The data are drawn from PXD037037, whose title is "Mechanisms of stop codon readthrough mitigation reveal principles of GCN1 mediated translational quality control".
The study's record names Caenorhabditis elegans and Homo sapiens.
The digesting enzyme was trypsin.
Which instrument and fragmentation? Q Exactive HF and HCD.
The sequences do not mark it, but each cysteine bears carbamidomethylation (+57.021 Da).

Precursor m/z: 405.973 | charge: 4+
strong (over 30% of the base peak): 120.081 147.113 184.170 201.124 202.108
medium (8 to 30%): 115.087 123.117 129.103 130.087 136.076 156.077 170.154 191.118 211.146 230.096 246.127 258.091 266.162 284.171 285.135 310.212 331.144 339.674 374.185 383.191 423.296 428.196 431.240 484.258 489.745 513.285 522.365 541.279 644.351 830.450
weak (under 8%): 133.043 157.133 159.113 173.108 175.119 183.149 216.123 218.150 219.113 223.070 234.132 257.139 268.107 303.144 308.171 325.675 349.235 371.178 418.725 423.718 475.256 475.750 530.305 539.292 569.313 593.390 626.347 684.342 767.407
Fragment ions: y1 +K 147.113, y2 +H 284.171, y3 +F 431.240, y3^2 216.123, y4 +V 530.305, y5 +N 644.351, y7 +SV 830.450, y10^2 +GLH 569.313, b2 +IP 211.146, b3 +C 371.178, b4 +I 484.258, b5 +G 541.279, y1-18 129.103, y1-17 130.087, y2-18 266.162, y4-17 513.285, y8-18^2 475.256, y8-17^2 475.750, a2 183.149, int. GLH 308.171, int. CIG 331.144, int. PCIG 428.196, imm F 120.081, imm C(cam) 133.043
Possible peptides:
1. IPCIGLHSVNVFHK | 99%
Molecular formula: C74H117N21O18S
Bond coverage: 10 of 13
Protein: Calponin-homology (CH) domain-containing protein (fln-1, U4PBJ9)
Location: 418-431
Species: Caenorhabditis elegans
Observed mass: 1619.863 Da